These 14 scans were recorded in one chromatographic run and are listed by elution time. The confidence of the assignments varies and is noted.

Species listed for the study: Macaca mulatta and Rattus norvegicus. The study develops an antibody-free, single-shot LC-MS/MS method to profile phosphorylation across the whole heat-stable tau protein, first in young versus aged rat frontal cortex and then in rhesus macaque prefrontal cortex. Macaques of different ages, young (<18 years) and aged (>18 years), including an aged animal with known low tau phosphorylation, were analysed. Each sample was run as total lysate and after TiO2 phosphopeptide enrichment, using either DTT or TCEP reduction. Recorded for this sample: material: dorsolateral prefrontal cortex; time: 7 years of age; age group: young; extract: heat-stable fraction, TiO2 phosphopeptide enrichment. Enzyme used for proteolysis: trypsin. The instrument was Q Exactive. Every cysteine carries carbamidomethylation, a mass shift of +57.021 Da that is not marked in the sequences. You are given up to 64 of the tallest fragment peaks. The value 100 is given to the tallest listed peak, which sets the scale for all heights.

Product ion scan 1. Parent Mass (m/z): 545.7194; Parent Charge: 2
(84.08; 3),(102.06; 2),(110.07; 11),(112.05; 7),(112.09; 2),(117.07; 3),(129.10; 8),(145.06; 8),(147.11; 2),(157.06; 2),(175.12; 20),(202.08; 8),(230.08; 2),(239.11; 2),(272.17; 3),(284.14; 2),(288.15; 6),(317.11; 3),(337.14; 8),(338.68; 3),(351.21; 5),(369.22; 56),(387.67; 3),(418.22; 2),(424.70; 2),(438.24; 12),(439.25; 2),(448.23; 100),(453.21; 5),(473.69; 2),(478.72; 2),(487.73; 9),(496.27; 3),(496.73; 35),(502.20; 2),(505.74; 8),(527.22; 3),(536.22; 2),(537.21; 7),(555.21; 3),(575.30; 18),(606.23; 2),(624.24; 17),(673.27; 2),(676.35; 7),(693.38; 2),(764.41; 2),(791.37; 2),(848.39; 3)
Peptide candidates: {"SGGDTHS(ph)PPR": "near certain, 99%"}
Modified residues: phosphorylation on S7
Monoisotopic mass: 1089.4241 Da
Explained intensity: 62%
Cleavages seen: 9 of 9
Peak annotations: immonium H 110.07 | immonium R-NH3 112.09 | a2 117.07 | b2 145.06 | y1 175.12 | b3 202.08 | internal-GGD 230.08 | internal-TH 239.11 | y2 272.17 | y5-H3PO4(2+) 288.15 | b4 317.11 | y5(2+) 337.14 | y6-H3PO4(2+) 338.68 | y3-H2O 351.21 | y3 369.22 | y6(2+) 387.67 | y8-H3PO4(2+) 424.70 | y4-H3PO4 438.24 | y9-H3PO4(2+) 453.21 | y8(2+) 473.69 | parent-H3PO4(2+) 496.73 | y9(2+) 502.20 | a6 527.22 | y4 536.22 | parent-NH3(2+) 537.21 | b6 555.21 | y5-H3PO4 575.30 | b7-H3PO4 624.24 | y5 673.27 | y6-H3PO4 676.35 | y7-H3PO4 791.37 | y8-H3PO4 848.39

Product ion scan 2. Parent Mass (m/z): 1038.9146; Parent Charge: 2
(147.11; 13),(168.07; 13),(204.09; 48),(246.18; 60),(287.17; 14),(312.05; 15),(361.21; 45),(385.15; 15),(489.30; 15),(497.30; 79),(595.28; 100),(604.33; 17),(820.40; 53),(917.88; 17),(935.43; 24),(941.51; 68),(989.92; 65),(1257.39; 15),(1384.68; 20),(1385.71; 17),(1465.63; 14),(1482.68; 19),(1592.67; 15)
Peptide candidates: {"SGKNS(ph)QEDSEDSEDKDVK": "long shot, 35%", "SGKNSQEDS(ph)EDSEDKDVK": "long shot, 35%", "S(ph)GKNSQEDSEDSEDKDVK": "long shot, 20%"}
Peak annotations (first sequence): y1 147.11 | y2 246.18 | y3 361.21 | y4 489.30 | y5 604.33 | y7 820.40 | y8 935.43 | parent-H3PO4(2+) 989.92

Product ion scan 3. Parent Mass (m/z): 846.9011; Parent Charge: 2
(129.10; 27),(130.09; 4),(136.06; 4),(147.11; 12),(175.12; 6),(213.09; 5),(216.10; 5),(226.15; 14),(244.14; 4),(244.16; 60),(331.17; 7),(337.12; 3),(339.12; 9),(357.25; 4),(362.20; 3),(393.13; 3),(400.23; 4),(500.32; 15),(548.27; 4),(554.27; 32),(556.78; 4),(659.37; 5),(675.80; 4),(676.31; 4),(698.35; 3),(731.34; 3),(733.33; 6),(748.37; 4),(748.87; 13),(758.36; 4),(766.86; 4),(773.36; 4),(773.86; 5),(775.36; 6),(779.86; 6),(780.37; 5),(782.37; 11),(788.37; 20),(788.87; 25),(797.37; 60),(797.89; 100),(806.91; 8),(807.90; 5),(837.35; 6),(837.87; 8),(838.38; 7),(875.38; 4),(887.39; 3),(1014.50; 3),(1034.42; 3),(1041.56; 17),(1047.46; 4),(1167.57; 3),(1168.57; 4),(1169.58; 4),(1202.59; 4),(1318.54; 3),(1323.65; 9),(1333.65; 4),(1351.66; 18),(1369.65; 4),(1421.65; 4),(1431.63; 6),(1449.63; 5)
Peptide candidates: {"SRSPGS(ph)PVGEGTGSLPK": "likely, 80%", "something unlisted": "long shot, 20%"}
Peak annotations: y1-H2O 129.10 | y1-NH3 130.09 | y1 147.11 | internal-GTG 216.10 | y2-H2O 226.15 | b2 244.14 | y2 244.16 | b3 331.17 | y3 357.25 | b6-H3PO4 554.27 | y7 659.37 | parent-NH3(2+) 838.38 | b10 1034.42 | y11 1041.56 | b14-H2O 1318.54 | b15-H3PO4 1351.66 | a15 1421.65 | b15-H2O 1431.63 | b15 1449.63

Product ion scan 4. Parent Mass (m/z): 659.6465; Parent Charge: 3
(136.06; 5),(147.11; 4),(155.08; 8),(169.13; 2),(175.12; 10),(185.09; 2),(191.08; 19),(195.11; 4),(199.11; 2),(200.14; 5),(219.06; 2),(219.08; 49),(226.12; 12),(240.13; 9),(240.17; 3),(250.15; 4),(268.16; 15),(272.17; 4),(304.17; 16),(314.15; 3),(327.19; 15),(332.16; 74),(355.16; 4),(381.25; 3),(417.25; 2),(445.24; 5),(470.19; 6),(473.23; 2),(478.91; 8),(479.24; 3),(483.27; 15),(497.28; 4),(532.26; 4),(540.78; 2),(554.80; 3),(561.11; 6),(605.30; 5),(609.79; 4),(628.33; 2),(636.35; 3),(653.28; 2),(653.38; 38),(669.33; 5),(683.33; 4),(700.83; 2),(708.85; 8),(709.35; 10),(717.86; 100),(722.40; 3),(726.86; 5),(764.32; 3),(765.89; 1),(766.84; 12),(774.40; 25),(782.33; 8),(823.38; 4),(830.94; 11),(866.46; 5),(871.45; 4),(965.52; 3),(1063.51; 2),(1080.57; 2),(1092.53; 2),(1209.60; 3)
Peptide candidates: {"M(ox)ALLPQEDATAS(ph)PPRQR": "very likely, 95%", "M(ox)ALLPQEDAT(ph)ASPPRQR": "long shot, 5%"}
Modified residues: oxidation on M1 and phosphorylation on S12
Monoisotopic mass: 1975.9187 Da
Explained intensity: 80%
Cleavages seen: 6 of 16
Peak annotations (first sequence): b2-CH4SO 155.08 | y1 175.12 | a2 191.08 | internal-PP 195.11 | b2 219.08 | internal-PQ 226.12 | b3-CH4SO 268.16 | a3 304.17 | b3-H2O 314.15 | y5(2+) 327.19 | b3 332.16 | internal-PQE 355.16 | b4-CH4SO 381.25 | a4 417.25 | b4 445.24 | internal-PQED 470.19 | y9-H3PO4(2+) 483.27 | y9(2+) 532.26 | y10-H3PO4(2+) 540.78 | y11-H3PO4(2+) 605.30 | y5-NH3 636.35 | y5 653.38 | y12-H3PO4(2+) 669.33 | y13-H3PO4(2+) 717.86 | y6-H3PO4 722.40 | y13(2+) 766.84 | y14-H3PO4(2+) 774.40 | y14(2+) 823.38 | y15-H3PO4(2+) 830.94 | y16-H3PO4(2+) 866.46 | y9-H3PO4 965.52 | y9 1063.51 | y11-H3PO4 1209.60

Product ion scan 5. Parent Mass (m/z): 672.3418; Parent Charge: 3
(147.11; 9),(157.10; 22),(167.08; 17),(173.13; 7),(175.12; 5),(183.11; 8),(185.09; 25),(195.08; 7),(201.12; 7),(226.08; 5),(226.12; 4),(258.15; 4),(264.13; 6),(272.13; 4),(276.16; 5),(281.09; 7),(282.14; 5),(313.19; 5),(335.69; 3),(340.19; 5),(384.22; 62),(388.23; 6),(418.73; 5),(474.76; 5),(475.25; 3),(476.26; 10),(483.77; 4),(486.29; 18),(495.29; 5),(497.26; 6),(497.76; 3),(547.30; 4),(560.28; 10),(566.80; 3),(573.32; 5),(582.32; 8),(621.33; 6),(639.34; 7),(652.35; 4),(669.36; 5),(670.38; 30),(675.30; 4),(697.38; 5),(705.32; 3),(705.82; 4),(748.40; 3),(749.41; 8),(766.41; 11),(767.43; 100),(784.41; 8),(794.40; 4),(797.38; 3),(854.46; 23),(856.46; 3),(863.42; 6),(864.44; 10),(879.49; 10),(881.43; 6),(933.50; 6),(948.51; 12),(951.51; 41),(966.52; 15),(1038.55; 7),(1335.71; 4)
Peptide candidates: {"LS(ph)PSKSPSLSPSPPSPLEK": "toss-up, 60%", "LSPSKS(ph)PSLSPSPPSPLEK": "long shot, 20%", "LSPS(ph)KSPSLSPSPPSPLEK": "long shot, 15%"}
Peak annotations (first sequence): y1 147.11 | internal-PS-CO 157.10 | internal-PS-H2O 167.08 | internal-SL-CO 173.13 | b2-H3PO4 183.11 | internal-PS 185.09 | internal-SL 201.12 | y2-H2O 258.15 | internal-PSP-H2O 264.13 | internal-SPS 272.13 | y2 276.16 | b2 281.09 | internal-PSP 282.14 | internal-PSK 313.19 | y6(2+) 335.69 | internal-PLE 340.19 | y7(2+) 384.22 | y8-H2O(2+) 418.73 | y9(2+) 476.26 | b10-H3PO4(2+) 483.77 | y4 486.29 | b5-H3PO4 495.29 | y5 573.32 | b6-H3PO4 582.32 | internal-PPSPLE 621.33 | y6 670.38 | y7-H2O 749.41 | b8-H3PO4 766.41 | y7 767.43 | y8 854.46 | b9-H3PO4 879.49 | y9-H2O 933.50 | y9 951.51 | b10-H3PO4 966.52 | y10 1038.55 | y13 1335.71

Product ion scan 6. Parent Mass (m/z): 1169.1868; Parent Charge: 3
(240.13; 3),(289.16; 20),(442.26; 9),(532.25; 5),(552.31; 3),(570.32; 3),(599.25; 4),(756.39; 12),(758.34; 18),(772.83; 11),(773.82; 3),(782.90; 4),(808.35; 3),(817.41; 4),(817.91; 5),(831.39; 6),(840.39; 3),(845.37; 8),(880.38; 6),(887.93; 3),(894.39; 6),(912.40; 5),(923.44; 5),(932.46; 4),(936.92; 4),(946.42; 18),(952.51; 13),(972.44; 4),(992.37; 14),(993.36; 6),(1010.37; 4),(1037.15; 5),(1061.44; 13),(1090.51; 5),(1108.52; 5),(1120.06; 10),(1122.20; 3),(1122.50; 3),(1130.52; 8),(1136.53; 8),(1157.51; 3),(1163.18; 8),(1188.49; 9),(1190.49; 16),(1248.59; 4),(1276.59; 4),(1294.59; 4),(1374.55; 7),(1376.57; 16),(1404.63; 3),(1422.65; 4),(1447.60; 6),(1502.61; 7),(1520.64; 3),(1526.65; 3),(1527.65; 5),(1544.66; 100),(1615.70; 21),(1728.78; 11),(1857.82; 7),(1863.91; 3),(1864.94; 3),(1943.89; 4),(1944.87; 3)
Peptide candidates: {"ETS(ph)PTREEPVGEQKELAPAWEDTSPEQDNR": "likely, 75%", "ET(ph)SPTREEPVGEQKELAPAWEDTSPEQDNR": "long shot, 15%", "ETSPT(ph)REEPVGEQKELAPAWEDTSPEQDNR": "long shot, 10%"}
Peak annotations (first sequence): internal-APA 240.13 | y2 289.16 | internal-KELA 442.26 | y4 532.25 | internal-PAWED 599.25 | y6 758.34 | y13(2+) 772.83 | y14(2+) 808.35 | b15-H3PO4(2+) 840.39 | y7 845.37 | b15-H2O(2+) 880.38 | b8-H3PO4 912.40 | b17-H3PO4(2+) 932.46 | b16-H2O(2+) 936.92 | y8 946.42 | b17-H2O(2+) 972.44 | b8-H2O 992.37 | b8-NH3 993.36 | b8 1010.37 | y9 1061.44 | b10-H3PO4 1108.52 | parent-H3PO4(3+) 1136.53 | parent-H2O(3+) 1163.18 | b10-H2O 1188.49 | y10 1190.49 | y22(2+) 1248.59 | b12-H3PO4 1294.59 | b12-H2O 1374.55 | y11 1376.57 | b13-H3PO4 1422.65 | y12 1447.60 | b13-H2O 1502.61 | y13-H2O 1526.65 | y13-H2O 13C 1527.65 | y13 1544.66 | y14 1615.70 | y15 1728.78 | y16 1857.82 | b17-H3PO4 1863.91

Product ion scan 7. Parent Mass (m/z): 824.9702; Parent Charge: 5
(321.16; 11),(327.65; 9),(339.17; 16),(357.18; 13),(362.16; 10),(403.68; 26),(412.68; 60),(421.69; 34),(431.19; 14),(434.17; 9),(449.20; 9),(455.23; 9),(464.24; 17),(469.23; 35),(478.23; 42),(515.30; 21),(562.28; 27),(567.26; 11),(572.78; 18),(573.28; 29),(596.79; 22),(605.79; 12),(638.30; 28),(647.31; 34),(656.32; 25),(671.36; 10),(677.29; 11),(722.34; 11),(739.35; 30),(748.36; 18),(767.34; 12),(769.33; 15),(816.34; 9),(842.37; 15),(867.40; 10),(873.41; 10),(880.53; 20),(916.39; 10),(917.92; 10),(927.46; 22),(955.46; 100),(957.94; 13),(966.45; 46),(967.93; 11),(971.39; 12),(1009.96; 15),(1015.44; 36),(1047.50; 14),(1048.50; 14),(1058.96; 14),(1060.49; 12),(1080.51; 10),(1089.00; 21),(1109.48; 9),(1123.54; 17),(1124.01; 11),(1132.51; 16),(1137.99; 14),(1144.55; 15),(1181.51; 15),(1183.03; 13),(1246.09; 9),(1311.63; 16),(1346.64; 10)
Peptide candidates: {"SRGEHSSTLPASTPSYTSGTSPTSLSSLEEDSDSS(ph)PSRR": "likely, 75%", "SRGEHSSTLPASTPSYTSGTSPTSLSSLEEDSDS(ph)SPSRR": "long shot, 15%"}
Peak annotations (first sequence): b6(2+) 327.65 | internal-PAST 357.18 | b7-H2O(2+) 362.16 | b8-H2O(2+) 412.68 | b8(2+) 421.69 | internal-TPSY 449.20 | b9-H2O(2+) 469.23 | b9(2+) 478.23 | y4 515.30 | b11(2+) 562.28 | b5 567.26 | b12-H2O(2+) 596.79 | b12(2+) 605.79 | b13-H2O(2+) 647.31 | b13(2+) 656.32 | y6-H3PO4 671.36 | y18(3+) 677.29 | b15-H2O(2+) 739.35 | b15(2+) 748.36 | y14-H3PO4(2+) 767.34 | y6 769.33 | y14(2+) 816.34 | b8 842.37 | y16-H3PO4(2+) 867.40 | y8-H3PO4 873.41 | y16(2+) 916.39 | y17-H3PO4(2+) 917.92 | a9 927.46 | b9 955.46 | y18-H3PO4(2+) 966.45 | y8 971.39 | y19-H3PO4(2+) 1009.96 | y18(2+) 1015.44 | y19(2+) 1058.96 | y20-H3PO4(2+) 1060.49 | y21-H3PO4(2+) 1089.00 | y20(2+) 1109.48 | b11 1123.54 | y22-H3PO4(2+) 1132.51 | y21(2+) 1137.99 | y22(2+) 1181.51 | y23-H3PO4(2+) 1183.03 | b13 1311.63

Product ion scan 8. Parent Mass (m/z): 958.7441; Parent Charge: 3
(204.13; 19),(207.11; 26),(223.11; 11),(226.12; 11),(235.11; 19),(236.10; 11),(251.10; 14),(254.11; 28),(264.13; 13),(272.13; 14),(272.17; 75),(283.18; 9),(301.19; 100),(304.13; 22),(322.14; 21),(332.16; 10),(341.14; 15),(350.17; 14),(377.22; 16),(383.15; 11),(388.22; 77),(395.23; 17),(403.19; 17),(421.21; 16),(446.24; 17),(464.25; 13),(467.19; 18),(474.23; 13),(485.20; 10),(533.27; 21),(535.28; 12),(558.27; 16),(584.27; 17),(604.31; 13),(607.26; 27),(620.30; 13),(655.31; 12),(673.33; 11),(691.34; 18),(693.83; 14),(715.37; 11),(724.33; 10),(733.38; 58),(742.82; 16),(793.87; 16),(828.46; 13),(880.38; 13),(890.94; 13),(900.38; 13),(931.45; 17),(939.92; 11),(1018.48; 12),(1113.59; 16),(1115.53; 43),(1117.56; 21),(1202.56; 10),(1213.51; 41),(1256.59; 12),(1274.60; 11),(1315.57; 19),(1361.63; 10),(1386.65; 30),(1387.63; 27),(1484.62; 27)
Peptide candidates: {"AYSYVASSS(ph)PPLSPSSPSES(ph)PTFSPGK": "likely, 70%", "AYSYVAS(ph)SSPPLSPSSPSES(ph)PTFSPGK": "long shot, 15%", "AYSYVASS(ph)SPPLSPSSPSES(ph)PTFSPGK": "long shot, 10%"}
Peak annotations (first sequence): y2 204.13 | a2 207.11 | internal-YS-CO 223.11 | b2 235.11 | internal-YS 251.10 | internal-SPS-H2O 254.11 | internal-SPS 272.13 | y3-H2O 283.18 | y3 301.19 | b3-H2O 304.13 | b3 322.14 | internal-FSP 332.16 | internal-SYV 350.17 | y4 388.22 | internal-PPLS 395.23 | internal-SYVA 421.21 | b4-H2O 467.19 | b4 485.20 | y5 535.28 | y11-H3PO4(2+) 558.27 | b5 584.27 | y11(2+) 607.26 | b6 655.31 | y14-H3PO4(2+) 693.83 | y7-H2O 715.37 | b7-H2O 724.33 | y7 733.38 | y14(2+) 742.82 | y18-H3PO4(2+) 890.94 | y8 900.38 | y9-H3PO4 931.45 | y18(2+) 939.92 | y10-H3PO4 1018.48 | y11-H3PO4 1115.53 | y12-H3PO4 1202.56 | y11 1213.51 | y14-H3PO4 1386.65 | y14 1484.62

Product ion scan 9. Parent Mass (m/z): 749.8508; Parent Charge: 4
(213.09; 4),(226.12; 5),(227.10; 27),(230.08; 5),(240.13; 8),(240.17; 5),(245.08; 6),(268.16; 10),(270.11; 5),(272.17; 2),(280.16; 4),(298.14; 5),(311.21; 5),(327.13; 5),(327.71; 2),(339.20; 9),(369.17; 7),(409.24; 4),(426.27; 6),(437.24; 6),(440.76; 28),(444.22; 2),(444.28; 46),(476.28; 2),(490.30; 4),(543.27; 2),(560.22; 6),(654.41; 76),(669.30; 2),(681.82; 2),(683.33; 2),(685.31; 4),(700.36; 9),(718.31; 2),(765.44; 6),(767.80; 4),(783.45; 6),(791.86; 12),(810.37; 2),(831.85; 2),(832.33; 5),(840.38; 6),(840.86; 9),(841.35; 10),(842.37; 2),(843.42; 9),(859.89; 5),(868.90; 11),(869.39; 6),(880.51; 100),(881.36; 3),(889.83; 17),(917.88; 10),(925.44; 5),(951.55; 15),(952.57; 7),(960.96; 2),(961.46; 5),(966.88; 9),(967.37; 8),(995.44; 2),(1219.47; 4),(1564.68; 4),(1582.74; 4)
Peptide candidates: {"AELKKGS(ph)S(ph)EESLDEDPGLAPEPLPTVK": "long shot, 35%", "AELKKGS(ph)SEES(ph)LDEDPGLAPEPLPTVK": "long shot, 25%", "AELKKGSS(ph)EES(ph)LDEDPGLAPEPLPTVK": "long shot, 25%"}
Peak annotations (first sequence): internal-DP 213.09 | internal-PE 227.10 | internal-DE 245.08 | internal-PGL 268.16 | internal-DPG 270.11 | internal-APE 298.14 | y6(2+) 327.71 | internal-PGLA 339.20 | internal-PLPT 409.24 | y4-H2O 426.27 | internal-PEPL 437.24 | y8(2+) 440.76 | y4 444.28 | y9(2+) 476.28 | y6 654.41 | y7-H2O 765.44 | b13(2+) 767.80 | y7 783.45 | b14(2+) 832.33 | b15-H3PO4(2+) 840.86 | y8 880.51 | b15(2+) 889.83 | b17-H3PO4(2+) 917.88 | y9 951.55 | b17(2+) 966.88 | b10 1219.47

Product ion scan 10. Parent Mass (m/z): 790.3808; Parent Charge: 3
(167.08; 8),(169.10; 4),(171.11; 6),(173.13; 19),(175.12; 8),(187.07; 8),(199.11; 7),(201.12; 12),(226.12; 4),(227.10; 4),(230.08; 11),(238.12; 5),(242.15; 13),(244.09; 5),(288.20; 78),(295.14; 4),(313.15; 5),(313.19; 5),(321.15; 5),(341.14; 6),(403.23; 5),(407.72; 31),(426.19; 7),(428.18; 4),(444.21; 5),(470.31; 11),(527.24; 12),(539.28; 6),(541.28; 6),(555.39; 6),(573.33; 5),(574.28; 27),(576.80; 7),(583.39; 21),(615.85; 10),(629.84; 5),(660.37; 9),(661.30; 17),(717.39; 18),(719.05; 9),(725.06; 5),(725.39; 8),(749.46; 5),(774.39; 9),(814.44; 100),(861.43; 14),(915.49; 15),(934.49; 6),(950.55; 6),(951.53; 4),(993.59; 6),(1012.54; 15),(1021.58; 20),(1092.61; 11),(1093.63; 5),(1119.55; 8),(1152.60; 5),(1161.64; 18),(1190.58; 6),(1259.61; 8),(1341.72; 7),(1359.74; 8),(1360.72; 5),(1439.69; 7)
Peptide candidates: {"TVIRLPS(ph)GSGAAS(ph)PTPGSAVDIR": "likely, 65%", "TVIRLPSGS(ph)GAAS(ph)PTPGSAVDIR": "long shot, 35%"}
Peak annotations (first sequence): internal-AV 171.11 | a2 173.13 | y1 175.12 | internal-PT 199.11 | b2 201.12 | y2 288.20 | internal-PGSA 313.15 | y3 403.23 | y8(2+) 407.72 | b4 470.31 | internal-PGSAVD 527.24 | y11-H3PO4(2+) 541.28 | a5 555.39 | y5 573.33 | y12-H3PO4(2+) 576.80 | b5 583.39 | y6 660.37 | y13(2+) 661.30 | y7 717.39 | b7-H3PO4 749.46 | y8 814.44 | y9 915.49 | y10 1012.54 | b11-H3PO4 1021.58 | b12-H3PO4 1092.61 | b11 1119.55 | y12-H3PO4 1152.60 | b12 1190.58 | b13-H3PO4 1259.61

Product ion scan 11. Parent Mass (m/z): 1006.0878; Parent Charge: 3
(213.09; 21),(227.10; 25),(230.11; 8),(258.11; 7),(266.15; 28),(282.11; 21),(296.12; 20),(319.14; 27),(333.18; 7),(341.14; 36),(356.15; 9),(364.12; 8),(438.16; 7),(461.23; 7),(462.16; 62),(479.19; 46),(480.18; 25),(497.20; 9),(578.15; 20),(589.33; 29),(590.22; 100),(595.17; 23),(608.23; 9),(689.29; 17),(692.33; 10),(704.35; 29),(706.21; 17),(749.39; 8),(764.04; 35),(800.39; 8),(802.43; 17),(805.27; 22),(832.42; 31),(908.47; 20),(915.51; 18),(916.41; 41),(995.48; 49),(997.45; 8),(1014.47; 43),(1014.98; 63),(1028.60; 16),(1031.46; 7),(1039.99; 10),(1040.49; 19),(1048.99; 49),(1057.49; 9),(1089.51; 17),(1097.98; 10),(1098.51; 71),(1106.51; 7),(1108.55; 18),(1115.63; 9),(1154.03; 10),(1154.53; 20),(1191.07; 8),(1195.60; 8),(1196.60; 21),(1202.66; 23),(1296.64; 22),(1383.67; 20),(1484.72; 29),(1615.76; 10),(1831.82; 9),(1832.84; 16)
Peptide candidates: {"QSS(ph)PDQVS(ph)PVSEMTSTSLYQDKQEGK": "likely, 75%", "QS(ph)SPDQVS(ph)PVSEMTSTSLYQDKQEGK": "long shot, 20%"}
Peak annotations (first sequence): internal-PD 213.09 | internal-QE-CO 230.11 | internal-QE 258.11 | y3 333.18 | internal-PDQ 341.14 | internal-VS(ph)P 364.12 | y4 461.23 | b5-H3PO4 497.20 | b5-NH3 578.15 | y5 589.33 | b5 595.17 | y12(2+) 692.33 | y6 704.35 | b6-NH3 706.21 | b7-NH3 805.27 | y7 832.42 | y16(2+) 916.41 | y8 995.48 | y18(2+) 1014.47 | y18(2+) 13C 1014.98 | y19-H3PO4(2+) 1048.99 | y19(2+) 1097.98 | y20-H3PO4(2+) 1098.51 | y9 1108.55 | y10 1195.60 | y11 1296.64 | y12 1383.67 | y13 1484.72 | y14 1615.76 | y16 1831.82 | y16 13C 1832.84

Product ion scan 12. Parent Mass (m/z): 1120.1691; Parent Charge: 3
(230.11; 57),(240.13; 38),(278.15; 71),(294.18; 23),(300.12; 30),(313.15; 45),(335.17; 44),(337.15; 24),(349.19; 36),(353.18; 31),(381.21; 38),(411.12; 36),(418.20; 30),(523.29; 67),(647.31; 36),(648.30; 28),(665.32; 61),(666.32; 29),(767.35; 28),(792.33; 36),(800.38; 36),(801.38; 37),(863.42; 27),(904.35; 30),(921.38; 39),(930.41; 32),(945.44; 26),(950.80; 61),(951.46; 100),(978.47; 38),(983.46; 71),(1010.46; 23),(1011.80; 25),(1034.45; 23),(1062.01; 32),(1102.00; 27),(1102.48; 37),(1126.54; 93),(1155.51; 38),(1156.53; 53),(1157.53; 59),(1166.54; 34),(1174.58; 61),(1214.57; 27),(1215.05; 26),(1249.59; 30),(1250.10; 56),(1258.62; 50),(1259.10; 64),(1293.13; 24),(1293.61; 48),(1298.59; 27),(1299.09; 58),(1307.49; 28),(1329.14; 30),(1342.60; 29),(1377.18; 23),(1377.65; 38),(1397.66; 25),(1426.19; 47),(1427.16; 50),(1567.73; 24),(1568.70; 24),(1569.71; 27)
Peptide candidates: {"TQT(ph)PPAS(ph)PAPQPTEERLPSSPVYEDAASFK": "toss-up, 55%", "TQT(ph)PPASPAPQPT(ph)EERLPSSPVYEDAASFK": "long shot, 25%", "TQT(ph)PPASPAPQPTEERLPSS(ph)PVYEDAASFK": "long shot, 10%"}
Peak annotations (first sequence): b2 230.11 | y2 294.18 | b3-H3PO4 313.15 | y3 381.21 | b3 411.12 | y5 523.29 | y7 767.35 | y8 930.41 | y27(3+) 983.46 | y19(2+) 1062.01 | y10 1126.54 | y21(2+) 1174.58 | b22(2+) 1215.05 | y23-H2O(2+) 1249.59 | y23-NH3(2+) 1250.10 | y23(2+) 1258.62 | y24-H3PO4(2+) 1293.13 | y26-H3PO4(2+) 1377.18 | y25(2+) 1377.65 | y13 1397.66

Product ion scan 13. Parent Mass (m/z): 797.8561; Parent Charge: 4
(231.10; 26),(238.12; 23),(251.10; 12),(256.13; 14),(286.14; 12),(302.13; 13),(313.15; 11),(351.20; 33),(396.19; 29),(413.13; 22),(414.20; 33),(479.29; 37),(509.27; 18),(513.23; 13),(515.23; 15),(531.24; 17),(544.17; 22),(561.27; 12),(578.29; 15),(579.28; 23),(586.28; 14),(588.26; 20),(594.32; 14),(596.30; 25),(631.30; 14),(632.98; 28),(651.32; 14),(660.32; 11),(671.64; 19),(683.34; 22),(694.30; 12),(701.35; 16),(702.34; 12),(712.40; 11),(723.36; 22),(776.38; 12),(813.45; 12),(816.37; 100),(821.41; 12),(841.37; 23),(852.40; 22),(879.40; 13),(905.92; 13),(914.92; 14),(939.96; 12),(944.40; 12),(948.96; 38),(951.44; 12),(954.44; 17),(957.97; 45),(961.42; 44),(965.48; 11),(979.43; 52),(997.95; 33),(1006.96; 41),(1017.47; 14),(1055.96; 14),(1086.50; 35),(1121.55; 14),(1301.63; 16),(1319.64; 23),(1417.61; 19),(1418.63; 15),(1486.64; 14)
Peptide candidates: {"TEATQGLDYVPSAGTIS(ph)PTSS(ph)LEEDKGFK": "toss-up, 55%", "TEATQGLDYVPSAGTIS(ph)PTS(ph)SLEEDKGFK": "long shot, 35%"}
Peak annotations (first sequence): b2 231.10 | internal-PSA-H2O 238.12 | internal-PSA 256.13 | internal-GLD 286.14 | b3 302.13 | internal-PSAG 313.15 | y3 351.20 | internal-QGLD 414.20 | y4 479.29 | b5-H2O 513.23 | b5 531.24 | y10-H3PO4(2+) 561.27 | b6 588.26 | y5 594.32 | y12-H3PO4(2+) 660.32 | b7-H2O 683.34 | b7 701.35 | y6 723.36 | b8 816.37 | y7 852.40 | y16-H3PO4(2+) 879.40 | y17-H3PO4(2+) 914.92 | a9 951.44 | b9-H2O 961.42 | y8 965.48 | b9 979.43 | y19-H3PO4(2+) 1006.96 | y10-H3PO4 1121.55 | y12-H3PO4 1319.64 | y12 1417.61 | y13-H3PO4 1486.64

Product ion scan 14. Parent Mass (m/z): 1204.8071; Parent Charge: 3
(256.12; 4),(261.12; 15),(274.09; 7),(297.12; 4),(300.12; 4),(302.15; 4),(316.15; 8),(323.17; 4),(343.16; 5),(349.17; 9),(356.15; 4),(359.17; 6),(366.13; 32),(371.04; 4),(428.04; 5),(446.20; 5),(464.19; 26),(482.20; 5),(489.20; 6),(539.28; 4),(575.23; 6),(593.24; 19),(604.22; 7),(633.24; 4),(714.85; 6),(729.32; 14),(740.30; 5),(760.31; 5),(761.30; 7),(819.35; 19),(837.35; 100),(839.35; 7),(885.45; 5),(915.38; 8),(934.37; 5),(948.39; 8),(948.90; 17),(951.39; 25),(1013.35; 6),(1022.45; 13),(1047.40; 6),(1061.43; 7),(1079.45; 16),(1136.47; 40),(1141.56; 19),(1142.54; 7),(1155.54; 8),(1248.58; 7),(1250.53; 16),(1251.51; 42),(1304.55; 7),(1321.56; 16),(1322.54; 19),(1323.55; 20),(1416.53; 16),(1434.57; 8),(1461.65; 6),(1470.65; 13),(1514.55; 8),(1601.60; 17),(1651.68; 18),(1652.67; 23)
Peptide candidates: {"GQPYAT(ph)EWSDDESGNPFGGSEANGGANPFEDDSK": "toss-up, 50%", "GQPYATEWSDDES(ph)GNPFGGSEANGGANPFEDDSK": "long shot, 20%", "GQPYATEWS(ph)DDESGNPFGGSEANGGANPFEDDSK": "long shot, 20%"}
Peak annotations (first sequence): internal-PY 261.12 | y5(2+) 297.12 | internal-PFG 302.15 | y3 349.17 | internal-NPF 359.17 | b4 446.20 | y4 464.19 | internal-PFED 489.20 | y5-H2O 575.23 | y5 593.24 | internal-PFEDD 604.22 | b7-H3PO4 729.32 | y6 740.30 | y15-H2O(2+) 760.31 | y7-H2O 819.35 | y7 837.35 | b8-H3PO4 915.38 | y8-NH3 934.37 | y19(2+) 948.39 | y19(2+) 13C 948.90 | y8 951.39 | y9 1022.45 | y10-H2O 1061.43 | y10 1079.45 | y11 1136.47 | y12 1250.53 | y13-NH3 1304.55 | y13 1321.56 | y17 1651.68 | y17 13C 1652.67